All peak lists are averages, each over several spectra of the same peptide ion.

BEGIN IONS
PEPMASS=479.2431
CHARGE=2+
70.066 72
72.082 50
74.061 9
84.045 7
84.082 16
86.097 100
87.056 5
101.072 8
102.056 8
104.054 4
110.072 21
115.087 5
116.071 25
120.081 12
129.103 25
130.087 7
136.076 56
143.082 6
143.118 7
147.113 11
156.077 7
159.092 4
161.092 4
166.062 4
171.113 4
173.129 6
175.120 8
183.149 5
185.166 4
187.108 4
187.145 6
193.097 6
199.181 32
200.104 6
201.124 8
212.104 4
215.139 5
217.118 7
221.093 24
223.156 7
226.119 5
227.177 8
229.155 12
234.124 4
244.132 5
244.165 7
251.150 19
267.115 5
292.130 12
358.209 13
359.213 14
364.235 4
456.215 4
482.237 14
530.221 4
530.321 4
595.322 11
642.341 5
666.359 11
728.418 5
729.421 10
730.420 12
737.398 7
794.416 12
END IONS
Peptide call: YGAALSGYR - high, 99%
Chemical formula: C43H64N12O13
Cleavages seen: 6 of 8
Order not fixed by the main ion series: S6-Y8
Fragment ions: y1 175.12 | y4 482.24 | y5 595.32 | y6 666.36 | y7 737.40 | y8 794.42 | b2 221.09 | b3 292.13 | a2 193.10 | int GAA 200.10 | imm L/I 86.10 | imm Y 136.08

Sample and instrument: Sample source (organism): Escherichia coli. Fragmentation was carried out by HCD.